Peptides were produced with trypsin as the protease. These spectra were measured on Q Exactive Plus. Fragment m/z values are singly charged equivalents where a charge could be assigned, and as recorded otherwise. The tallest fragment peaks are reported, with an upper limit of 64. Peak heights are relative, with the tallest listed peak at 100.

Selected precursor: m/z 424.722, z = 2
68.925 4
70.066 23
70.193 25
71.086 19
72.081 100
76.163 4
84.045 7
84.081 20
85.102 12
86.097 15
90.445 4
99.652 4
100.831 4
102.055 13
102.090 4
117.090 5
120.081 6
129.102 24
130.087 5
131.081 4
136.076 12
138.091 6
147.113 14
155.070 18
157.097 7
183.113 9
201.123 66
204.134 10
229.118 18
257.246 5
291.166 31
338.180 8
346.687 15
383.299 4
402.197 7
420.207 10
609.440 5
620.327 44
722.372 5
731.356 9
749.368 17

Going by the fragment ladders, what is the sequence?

At charge 2+, a precursor m/z of 424.722 gives a neutral mass of 847.429 Da.

Beginning at water plus a proton (19.018), read the y ions from the C-terminus:
y1 147.113: +128.095 = K
y2 204.134: +57.021 = G
y3 291.166: +87.032 = S
y4 420.207: +129.041 = E
y6 620.327: +200.120 = a gap consistent with L/I + S, or T + V
y7 749.368: +129.041 = E
Whole peptide (MH+) minus the last y ion: 99.07 = V

The steps fix VE<gap 200.120>ESGK, where a mass stands for residues that they leave open.

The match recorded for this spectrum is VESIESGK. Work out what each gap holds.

200.120 = SI (calculated 200.116)
The whole peptide comes to 847.429 Da, against 847.429 measured.

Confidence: 0.99
Fragment annotation: imm. V 72.081, imm. E-H2O 84.045, imm. K-NH3 84.081, imm. L/I 86.097, imm. E 102.055, y1-H2O 129.102, y1-NH3 130.087, y1 147.113, a2 201.123, y2 204.134, b2 229.118, y3 291.166, y4-H2O 402.197, y4 420.207, y6 620.327, y7-H2O 731.356, y7 749.368